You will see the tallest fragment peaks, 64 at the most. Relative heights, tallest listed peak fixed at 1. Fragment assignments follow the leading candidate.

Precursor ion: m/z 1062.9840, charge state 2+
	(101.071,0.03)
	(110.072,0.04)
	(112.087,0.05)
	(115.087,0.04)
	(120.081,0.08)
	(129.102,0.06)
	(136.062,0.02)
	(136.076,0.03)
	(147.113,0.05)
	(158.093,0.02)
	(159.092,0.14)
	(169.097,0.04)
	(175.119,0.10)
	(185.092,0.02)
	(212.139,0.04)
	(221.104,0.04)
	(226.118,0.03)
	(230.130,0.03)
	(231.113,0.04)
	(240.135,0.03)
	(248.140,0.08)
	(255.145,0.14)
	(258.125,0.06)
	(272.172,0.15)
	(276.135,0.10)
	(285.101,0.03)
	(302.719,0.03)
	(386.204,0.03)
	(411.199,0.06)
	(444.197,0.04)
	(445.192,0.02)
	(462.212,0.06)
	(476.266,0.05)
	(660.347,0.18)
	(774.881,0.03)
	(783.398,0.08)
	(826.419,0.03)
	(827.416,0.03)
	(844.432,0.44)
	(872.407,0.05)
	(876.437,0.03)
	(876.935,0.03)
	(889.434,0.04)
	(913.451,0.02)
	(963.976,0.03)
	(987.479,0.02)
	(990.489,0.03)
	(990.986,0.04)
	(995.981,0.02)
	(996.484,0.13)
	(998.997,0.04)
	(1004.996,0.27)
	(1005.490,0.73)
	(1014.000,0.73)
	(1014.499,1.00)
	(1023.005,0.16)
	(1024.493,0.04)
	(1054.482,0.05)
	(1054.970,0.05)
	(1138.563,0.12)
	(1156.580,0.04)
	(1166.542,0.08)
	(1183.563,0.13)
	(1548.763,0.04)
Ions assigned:
- y1, 175.119
- y2, 272.172
- y4, 476.266
- y6, 660.347
- y8, 844.432
- b2, 276.135
- b3, 462.212
- b7, 889.434
- y1-NH3, 158.093
- y2-NH3, 255.145
- y8-H2O, 826.419
- y9-H3PO4, 913.451
- y11-H3PO4, 1138.563
- y15-H3PO4++, 783.398
- y16-H3PO4++, 876.437
- b2-H2O, 258.125
- b3-NH3, 445.192
- b7-NH3, 872.407
- b10-H3PO4, 1183.563
- a1, 101.071
- a2, 248.140
- precursor-H3PO4++, 1014.000
- precursor-NH3++, 1054.482
- int(PS), 185.092
- int(PQ), 226.118
- immonium R-NH3, 112.087
- immonium F, 120.081
- immonium W, 159.092
- y8-H2O M+1, 827.416
- y16-H3PO4++ M+1, 876.935
- precursor-H3PO4++ M+1, 1014.499
Peptide: QFWPSSRPQS[Phospho]PSPSGFPR
How sure: 0.99
Could also be: -
Elemental formula: C93H134N27O29P
Calculated monoisotopic mass: 2123.9578 Da
Precursor mass error: -2.1 ppm
Intensity explained: 63%
Bonds covered: 8 of 17
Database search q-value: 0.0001
Protein: choline-phosphate cytidylyltransferase (NCU03880, Q7RXH0)
Protein positions: 385-402
Neutral mass: 2123.953 Da

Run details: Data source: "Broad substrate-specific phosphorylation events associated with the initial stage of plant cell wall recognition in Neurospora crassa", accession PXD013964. Sample origin: Neurospora crassa. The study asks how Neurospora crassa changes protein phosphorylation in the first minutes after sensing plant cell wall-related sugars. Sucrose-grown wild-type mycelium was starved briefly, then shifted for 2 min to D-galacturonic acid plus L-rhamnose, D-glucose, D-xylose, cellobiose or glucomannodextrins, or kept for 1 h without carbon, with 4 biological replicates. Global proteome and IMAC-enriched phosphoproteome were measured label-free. Conditions of this sample: strain: FGSC 2489; genotype: wild type; medium: Vogel's salts, pre-grown on 2% sucrose; treatment: cellobiose; dose: 0.5%; time: 2 minute; extract: IMAC phosphopeptide enrichment. Enzyme used for proteolysis: trypsin. Mass spectrometer: Q Exactive.